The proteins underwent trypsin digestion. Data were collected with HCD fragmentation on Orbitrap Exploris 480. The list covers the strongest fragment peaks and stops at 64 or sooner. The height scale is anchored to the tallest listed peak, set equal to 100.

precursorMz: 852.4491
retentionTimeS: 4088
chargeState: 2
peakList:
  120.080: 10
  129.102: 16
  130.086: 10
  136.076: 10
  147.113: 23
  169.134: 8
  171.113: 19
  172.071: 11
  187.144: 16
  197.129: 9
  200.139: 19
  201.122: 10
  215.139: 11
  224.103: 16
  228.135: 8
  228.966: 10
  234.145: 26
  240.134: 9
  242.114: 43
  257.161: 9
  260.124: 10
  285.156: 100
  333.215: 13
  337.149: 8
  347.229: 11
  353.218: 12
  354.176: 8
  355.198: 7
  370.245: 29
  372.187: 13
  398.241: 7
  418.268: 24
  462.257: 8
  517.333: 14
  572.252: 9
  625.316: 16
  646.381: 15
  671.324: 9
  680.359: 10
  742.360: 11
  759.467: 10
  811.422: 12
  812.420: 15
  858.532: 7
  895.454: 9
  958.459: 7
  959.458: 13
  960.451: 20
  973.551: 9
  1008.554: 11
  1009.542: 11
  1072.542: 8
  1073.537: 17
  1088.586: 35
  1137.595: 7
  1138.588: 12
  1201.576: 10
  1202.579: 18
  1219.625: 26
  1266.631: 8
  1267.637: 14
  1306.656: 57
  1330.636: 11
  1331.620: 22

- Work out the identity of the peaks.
  y1-H2O at 129.10, y1-NH3 at 130.09, y1 at 147.11, b2 at 171.11, internal GN at 172.07, internal NI-CO at 200.14, internal IS at 201.12, internal NI at 228.14, y2 at 234.15, a3 at 257.16, b3 at 285.16, y3 at 347.23, a4 at 370.25, internal GNIS at 372.19, b4 at 398.24, y4 at 418.27, y5 at 517.33, y6 at 646.38, y7 at 759.47, y8 at 858.53, y9 at 973.55, y10 at 1088.59, y11 at 1219.63, y12 at 1306.66

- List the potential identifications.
  IGNISMDDVIEVAISK, probability 99%
Probably co-isolated: ASTLEELM(+15.99)SVYESVK (2+), giving b3 at 260.12, y3 at 333.22, y4 at 462.26, y5 at 625.32, y7 at 811.42, y8 at 958.46